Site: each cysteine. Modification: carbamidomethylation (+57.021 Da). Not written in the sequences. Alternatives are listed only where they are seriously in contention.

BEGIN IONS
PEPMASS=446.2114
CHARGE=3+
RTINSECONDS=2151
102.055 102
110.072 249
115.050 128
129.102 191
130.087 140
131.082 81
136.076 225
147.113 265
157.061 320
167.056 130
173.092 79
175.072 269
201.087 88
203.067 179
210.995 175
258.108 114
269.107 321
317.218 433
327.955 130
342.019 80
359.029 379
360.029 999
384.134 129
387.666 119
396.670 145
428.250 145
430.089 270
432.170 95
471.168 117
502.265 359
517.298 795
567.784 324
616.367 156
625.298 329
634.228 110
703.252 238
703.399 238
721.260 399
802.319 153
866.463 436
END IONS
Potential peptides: {"SDMHYSVAEGLK": "99%"}
Modifications: none
Share of listed intensity explained: 69%
Cleavages seen: 9 of 11
From protein: B-cell lymphoma 6 protein (BCL6, P41182)
Position in protein: 271-282
Organism: Homo sapiens
Assignments: 517.30 is y5, 866.46 is y8, 317.22 is y3, 721.26 is b6, 502.27 is y9++, 625.30 is y11++, 567.78 is y10++, 269.11 is int MH, 175.07 is a2, 147.11 is y1, 110.07 is imm. H, 703.40 is y7, 703.25 is b6-H2O, 136.08 is imm. Y, 129.10 is y1-H2O, 203.07 is b2, 616.37 is y6, 802.32 is b7-H2O, 428.25 is y4-H2O, 130.09 is y1-NH3, 384.13 is int DMH, 471.17 is b4, 258.11 is int AEG, 634.23 is b5, 102.06 is imm. E, 432.17 is int MHY, 201.09 is int AE, 173.09 is int AE-CO

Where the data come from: The origin of the sample is Homo sapiens. Sample details: strain: U2OS; material: cells; method: Q Exactive HF; fraction: F1. The protease here was trypsin. The method of fragmentation was HCD.